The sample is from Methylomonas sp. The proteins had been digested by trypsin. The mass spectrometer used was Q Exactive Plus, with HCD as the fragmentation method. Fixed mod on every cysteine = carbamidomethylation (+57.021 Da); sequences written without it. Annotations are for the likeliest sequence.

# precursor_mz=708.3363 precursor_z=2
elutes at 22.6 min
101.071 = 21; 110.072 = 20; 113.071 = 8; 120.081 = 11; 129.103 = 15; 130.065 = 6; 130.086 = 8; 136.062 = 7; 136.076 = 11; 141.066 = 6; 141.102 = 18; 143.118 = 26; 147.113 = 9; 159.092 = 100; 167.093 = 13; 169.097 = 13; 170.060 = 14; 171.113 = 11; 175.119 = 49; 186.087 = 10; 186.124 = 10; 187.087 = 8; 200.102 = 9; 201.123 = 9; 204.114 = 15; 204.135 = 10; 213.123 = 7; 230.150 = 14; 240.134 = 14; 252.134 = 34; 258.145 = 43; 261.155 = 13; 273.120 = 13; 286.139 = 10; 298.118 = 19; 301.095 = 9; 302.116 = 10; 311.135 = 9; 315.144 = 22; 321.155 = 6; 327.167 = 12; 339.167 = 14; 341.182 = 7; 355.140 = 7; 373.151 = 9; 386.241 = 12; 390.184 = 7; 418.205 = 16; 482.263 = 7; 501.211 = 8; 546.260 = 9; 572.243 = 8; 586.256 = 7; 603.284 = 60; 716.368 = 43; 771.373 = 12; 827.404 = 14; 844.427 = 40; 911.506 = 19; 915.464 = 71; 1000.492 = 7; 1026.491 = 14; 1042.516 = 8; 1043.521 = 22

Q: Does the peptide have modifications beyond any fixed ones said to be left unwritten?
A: No modification to report.

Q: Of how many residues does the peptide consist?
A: Residues: 13.

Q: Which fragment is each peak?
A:
175.119 → y1 +R
418.205 → y4 +GAD
546.260 → y5 +Q
603.284 → y6 +G
716.368 → y7 +L
844.427 → y8 +Q
915.464 → y9 +A
1043.521 → y10 +Q
373.151 → b3 +ADW
501.211 → b4 +Q
572.243 → b5 +A
273.120 → y2-NH3
586.256 → y6-NH3
827.404 → y8-NH3
1026.491 → y10-NH3
355.140 → b3-H2O
143.118 → internal-LG-CO
171.113 → internal-LG
186.087 → internal-GQ
200.102 → internal-QA
302.116 → internal-DW
315.144 → internal-WQ
101.071 → imm. Q
159.092 → imm. W

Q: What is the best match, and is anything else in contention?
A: {"ADWQAQLGQGADR": 0.99}

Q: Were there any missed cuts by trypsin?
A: The peptide contains none.